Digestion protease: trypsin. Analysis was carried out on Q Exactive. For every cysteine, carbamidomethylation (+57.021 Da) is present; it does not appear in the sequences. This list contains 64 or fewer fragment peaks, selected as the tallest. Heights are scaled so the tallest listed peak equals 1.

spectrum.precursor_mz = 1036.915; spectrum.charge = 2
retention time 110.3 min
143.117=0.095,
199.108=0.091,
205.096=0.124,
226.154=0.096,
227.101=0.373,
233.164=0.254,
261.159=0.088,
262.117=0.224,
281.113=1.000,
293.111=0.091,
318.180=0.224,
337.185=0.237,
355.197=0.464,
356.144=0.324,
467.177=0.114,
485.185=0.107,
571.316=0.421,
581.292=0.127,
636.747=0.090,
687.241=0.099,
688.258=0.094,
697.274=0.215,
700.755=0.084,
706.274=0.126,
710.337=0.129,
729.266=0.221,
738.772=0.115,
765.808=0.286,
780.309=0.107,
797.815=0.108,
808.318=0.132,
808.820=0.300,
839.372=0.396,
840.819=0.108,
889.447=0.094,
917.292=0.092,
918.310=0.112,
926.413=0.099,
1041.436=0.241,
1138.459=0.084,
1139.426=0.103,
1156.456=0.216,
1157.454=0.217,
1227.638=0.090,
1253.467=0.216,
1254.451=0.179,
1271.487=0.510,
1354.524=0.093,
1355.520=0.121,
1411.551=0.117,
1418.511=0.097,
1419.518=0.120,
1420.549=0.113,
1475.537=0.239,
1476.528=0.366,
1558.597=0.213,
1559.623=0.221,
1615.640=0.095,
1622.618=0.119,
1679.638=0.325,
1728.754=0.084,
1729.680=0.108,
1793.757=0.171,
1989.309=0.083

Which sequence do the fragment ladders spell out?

Precursor m/z 1036.915, charge 2+, neutral mass 2071.815 Da.

Take a proton (1.007) as the start and read the b series from the N-terminus:
b2 226.154: +225.147 = maybe K + P; order not shown
b3 355.197: +129.043 = E
b5 581.292: +226.095 = maybe E + P; order not shown
b6 710.337: +129.045 = E
b7 839.372: +129.035 = E
b8 926.413: +87.041 = S
b9 1041.436: +115.023 = D
b10 1156.456: +115.020 = D
b11 1271.487: +115.031 = D
b12 1418.511: +147.024 = M(+15.99)
b13 1475.537: +57.026 = G
b14 1622.618: +147.081 = F
b15 1679.638: +57.020 = G
Step from the final b ion to the whole peptide (MH+ - H2O): 375.17 = a gap, not read here

From these steps alone: [225.147 Da]E[226.095 Da]EESDDDM[Oxidation]GFG[375.17 Da].

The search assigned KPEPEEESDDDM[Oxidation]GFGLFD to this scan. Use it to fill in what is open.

Gap 225.147 -> KP (225.148)
Gap 226.095 -> PE (226.095)
Gap 375.17 -> LFD (375.179)
Its calculated mass is 2071.820 Da, and the precursor gives 2071.815.

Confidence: firm, 99%
Annotation: 199.108 int. PE-CO, 205.096 int. GF, 226.154 b_2, 227.101 int. PE, 233.164 int. LF-CO, 261.159 int. LF, 262.117 int. GFG, 281.113 y_2, 318.180 int. FGL, 337.185 b_3-H2O, 355.197 b_3, 356.144 int. EPE, 485.185 int. EPEE, 581.292 b_5, 687.241 int. PEEESD, 700.755 b_12-H2O++, 710.337 b_6, 729.266 b_13-H2O++, 839.372 b_7, 926.413 b_8, 1041.436 b_9, 1138.459 b_10-H2O, 1139.426 b_10-NH3, 1156.456 b_10, 1157.454 b_10 iso1, 1253.467 b_11-H2O, 1254.451 b_11-NH3, 1271.487 b_11, 1354.524 b_12-CH4SO, 1355.520 b_12-CH4SO iso1, 1411.551 b_13-CH4SO, 1418.511 b_12, 1419.518 b_12 iso1, 1475.537 b_13, 1476.528 b_13 iso1, 1615.640 b_15-CH4SO, 1622.618 b_14, 1679.638 b_15